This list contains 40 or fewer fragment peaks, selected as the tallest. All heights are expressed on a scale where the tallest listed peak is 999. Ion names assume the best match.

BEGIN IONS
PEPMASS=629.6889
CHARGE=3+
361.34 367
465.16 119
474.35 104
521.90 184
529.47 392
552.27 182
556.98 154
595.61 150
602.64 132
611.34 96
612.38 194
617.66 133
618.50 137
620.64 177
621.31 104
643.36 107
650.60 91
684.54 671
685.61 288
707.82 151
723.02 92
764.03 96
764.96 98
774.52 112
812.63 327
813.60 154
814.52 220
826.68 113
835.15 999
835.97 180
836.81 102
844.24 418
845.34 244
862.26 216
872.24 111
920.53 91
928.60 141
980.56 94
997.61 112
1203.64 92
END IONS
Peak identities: {"361.34": "y3", "474.35": "y4", "521.90": "y9++", "529.47": "b10-H2O++", "602.64": "b11++", "643.36": "b6", "684.54": "y6", "685.61": "y6 isotope", "707.82": "b13++", "764.03": "b14++", "774.52": "b7", "812.63": "y7", "813.60": "y7 isotope", "814.52": "b15++", "835.15": "y15-H2O++", "844.24": "y15++", "862.26": "b16-H2O++", "1203.64": "b11"}
Sequence: TVLIDTMATEQPIITIK
Match confidence: 99%
PTMs: none
Molecular formula: C84H147N19O27S
Explained intensity: 63%

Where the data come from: Organisms in this study: Bathymodiolus thermophilus and Bathymodiolus azoricus. Conditions of this sample: material: gill tissue. Proteins were cut into peptides with trypsin. Low-resolution MS/MS; allow 0.5 m/z on fragment masses.